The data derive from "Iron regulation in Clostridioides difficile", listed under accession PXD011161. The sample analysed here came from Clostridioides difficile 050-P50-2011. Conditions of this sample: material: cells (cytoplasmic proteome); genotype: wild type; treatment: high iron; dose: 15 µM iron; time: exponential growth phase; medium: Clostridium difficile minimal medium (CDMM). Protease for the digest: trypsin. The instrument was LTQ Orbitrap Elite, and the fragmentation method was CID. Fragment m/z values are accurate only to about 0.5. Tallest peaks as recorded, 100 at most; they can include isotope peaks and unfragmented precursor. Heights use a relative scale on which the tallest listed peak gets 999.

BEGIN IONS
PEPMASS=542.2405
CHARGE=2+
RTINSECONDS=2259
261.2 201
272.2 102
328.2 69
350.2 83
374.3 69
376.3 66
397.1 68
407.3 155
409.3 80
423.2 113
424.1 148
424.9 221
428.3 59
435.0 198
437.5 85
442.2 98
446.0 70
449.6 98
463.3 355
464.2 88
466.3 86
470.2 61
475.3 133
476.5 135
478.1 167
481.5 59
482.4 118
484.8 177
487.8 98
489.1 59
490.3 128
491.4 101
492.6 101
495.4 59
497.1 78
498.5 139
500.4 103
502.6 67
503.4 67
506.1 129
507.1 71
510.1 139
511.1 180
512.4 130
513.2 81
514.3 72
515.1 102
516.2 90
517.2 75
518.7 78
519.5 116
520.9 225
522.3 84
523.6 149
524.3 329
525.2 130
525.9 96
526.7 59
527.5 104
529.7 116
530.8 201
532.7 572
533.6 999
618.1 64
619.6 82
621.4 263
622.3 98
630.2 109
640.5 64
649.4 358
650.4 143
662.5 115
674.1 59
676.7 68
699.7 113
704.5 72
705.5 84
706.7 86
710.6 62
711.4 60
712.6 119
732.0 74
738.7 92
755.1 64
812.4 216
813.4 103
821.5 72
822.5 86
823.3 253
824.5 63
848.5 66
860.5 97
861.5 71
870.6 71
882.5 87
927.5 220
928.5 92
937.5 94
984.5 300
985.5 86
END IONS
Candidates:
1) VGDYWSDNK (confidence 99%)
PTMs: none
Share of listed intensity explained: 32%
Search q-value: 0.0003
Order not shown by the fragments: none
Labelled peaks: 533.6 = parent-H2O++ | 649.4 = y5+ | 463.3 = y4+ | 984.5 = y8+ | 621.4 = b5+ | 823.3 = b7+ | 927.5 = y7+ | 812.4 = y6+ | 261.2 = y2+ | 650.4 = y5+ M+1 | 813.4 = y6+ M+1 | 272.2 = b3+ | 622.3 = b5+ M+1 | 937.5 = b8+ | 928.5 = y7+ M+1 | 464.2 = y4+ M+1 | 985.5 = y8+ M+1 | 376.3 = y3+ | 824.5 = b7+ M+1